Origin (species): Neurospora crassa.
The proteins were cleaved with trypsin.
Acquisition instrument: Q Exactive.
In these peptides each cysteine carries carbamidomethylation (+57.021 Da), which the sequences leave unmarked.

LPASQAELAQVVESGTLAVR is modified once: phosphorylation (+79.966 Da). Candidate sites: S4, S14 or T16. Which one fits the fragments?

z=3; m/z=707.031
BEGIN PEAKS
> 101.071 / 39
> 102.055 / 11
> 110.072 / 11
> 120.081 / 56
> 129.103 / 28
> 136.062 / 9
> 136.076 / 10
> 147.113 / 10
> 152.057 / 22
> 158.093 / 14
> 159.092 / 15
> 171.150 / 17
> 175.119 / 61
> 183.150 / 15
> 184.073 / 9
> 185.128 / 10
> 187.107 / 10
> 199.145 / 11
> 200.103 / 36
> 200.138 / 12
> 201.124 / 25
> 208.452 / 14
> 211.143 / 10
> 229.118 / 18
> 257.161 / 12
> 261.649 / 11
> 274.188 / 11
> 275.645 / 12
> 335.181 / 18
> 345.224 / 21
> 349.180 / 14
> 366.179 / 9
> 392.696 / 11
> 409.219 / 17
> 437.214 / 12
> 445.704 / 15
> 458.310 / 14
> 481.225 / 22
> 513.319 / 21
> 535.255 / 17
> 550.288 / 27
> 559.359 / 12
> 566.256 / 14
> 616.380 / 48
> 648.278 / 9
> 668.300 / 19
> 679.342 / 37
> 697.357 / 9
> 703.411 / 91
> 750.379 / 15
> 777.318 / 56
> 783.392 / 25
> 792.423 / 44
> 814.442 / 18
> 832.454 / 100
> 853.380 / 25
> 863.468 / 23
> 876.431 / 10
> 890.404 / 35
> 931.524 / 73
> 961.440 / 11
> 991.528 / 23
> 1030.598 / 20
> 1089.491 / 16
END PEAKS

It sits on S4: LPAS(ph)QAELAQVVESGTLAVR. S4 fits y7 at 703.411, y8 at 832.454 and y9 at 931.524; the alternative, S14, fails to. S4, not T16, is consistent with y7 at 703.411, y8 at 832.454 and y9 at 931.524.

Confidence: 0.98
Peak assignments:
- 175.119: y1
- 274.188: y2
- 345.224: y3
- 458.310: y4
- 559.359: y5
- 616.380: y6
- 703.411: y7
- 832.454: y8
- 931.524: y9
- 1030.598: y10
- 211.143: b2
- 648.278: b6
- 777.318: b7
- 890.404: b8
- 961.440: b9
- 1089.491: b10
- 158.093: y1-NH3
- 257.161: y2-NH3
- 814.442: y8-H2O
- 679.342: b7-H3PO4
- 792.423: b8-H3PO4
- 863.468: b9-H3PO4
- 991.528: b10-H3PO4
- 183.150: a2
- 171.150: int(VV-CO)
- 185.128: int(LA)
- 199.145: int(VV)
- 200.103: int(QA)
- 201.124: int(VE-CO)
- 229.118: int(VE)
- 101.071: imm. Q
- 102.055: imm. E